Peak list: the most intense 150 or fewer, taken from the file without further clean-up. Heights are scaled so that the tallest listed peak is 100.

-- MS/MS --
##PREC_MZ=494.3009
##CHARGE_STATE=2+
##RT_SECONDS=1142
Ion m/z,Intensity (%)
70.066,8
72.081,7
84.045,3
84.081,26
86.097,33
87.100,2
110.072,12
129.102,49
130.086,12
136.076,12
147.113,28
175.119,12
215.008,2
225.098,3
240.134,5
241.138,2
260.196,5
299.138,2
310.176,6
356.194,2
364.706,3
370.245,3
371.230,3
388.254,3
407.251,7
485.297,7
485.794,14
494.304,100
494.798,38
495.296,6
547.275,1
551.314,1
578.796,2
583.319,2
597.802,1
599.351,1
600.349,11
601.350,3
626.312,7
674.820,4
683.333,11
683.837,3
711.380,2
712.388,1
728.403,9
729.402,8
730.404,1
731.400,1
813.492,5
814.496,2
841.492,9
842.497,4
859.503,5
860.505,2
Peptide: KSRIDQLK
Chance of being right: 98%
Modifications: none
Molecular formula: C42H78N14O13
Mass error: -0.0 ppm
Matched intensity: 70%
Organism: Mus musculus
Order not fixed by the main ion series: S2-D5
Ion assignments:
494.30 → prec++
129.10 → y1-H2O
86.10 → immonium L/I
147.11 → y1
84.08 → immonium K-NH3
485.79 → prec-NH3++
130.09 → y1-NH3
600.35 → b5
728.40 → b6
841.49 → b7
729.40 → b6 iso1
485.30 → prec-H2O++
260.20 → y2
859.50 → y7
813.49 → a7
842.50 → b7 iso1
84.05 → immonium Q-NH3
388.25 → y3
370.25 → y3-H2O
601.35 → b5 iso1
364.71 → b6++
371.23 → y3-NH3
87.10 → immonium L/I iso1
356.19 → b6-NH3++
583.32 → b5-NH3
814.50 → a7 iso1
711.38 → b6-NH3
860.51 → y7 iso1
730.40 → b6 iso2
712.39 → b6-NH3 iso1
599.35 → y5-NH3

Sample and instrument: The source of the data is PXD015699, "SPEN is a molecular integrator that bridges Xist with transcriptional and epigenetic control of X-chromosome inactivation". organism=Mus musculus. Conditions of this sample: material: nuclear extract; extract: GFP-trap immunoprecipitate. Digest: trypsin. Spectra were recorded on Q Exactive HF-X using HCD fragmentation.